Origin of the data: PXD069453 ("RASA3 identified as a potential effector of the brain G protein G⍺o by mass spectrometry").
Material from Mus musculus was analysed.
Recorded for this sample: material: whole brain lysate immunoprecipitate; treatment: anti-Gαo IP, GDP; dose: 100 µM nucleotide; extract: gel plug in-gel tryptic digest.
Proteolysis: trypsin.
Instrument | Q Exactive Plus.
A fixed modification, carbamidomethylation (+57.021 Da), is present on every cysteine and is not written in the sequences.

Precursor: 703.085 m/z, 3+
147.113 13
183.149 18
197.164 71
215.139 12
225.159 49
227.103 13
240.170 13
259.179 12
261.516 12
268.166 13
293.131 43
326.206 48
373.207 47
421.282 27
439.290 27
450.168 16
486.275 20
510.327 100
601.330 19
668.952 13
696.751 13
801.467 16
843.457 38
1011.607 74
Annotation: y1 +K (147.113), y3 +PE (373.207), y7 (801.467), y9 +PL (1011.607), b2 +(+26)-VV (225.159), b3 +T (326.206), b4 +I (439.290), b5 +A (510.327), b4-18 (421.282), a2 (197.164), int. TI (215.139), int. PE (227.103), int. PGL (268.166)
Peptide matches:
1. (+26)-VVTIAPGLFATPLLTTLPEK (confidence 0.40)
2. other (confidence 0.60)
Observed mass: 2106.233 Da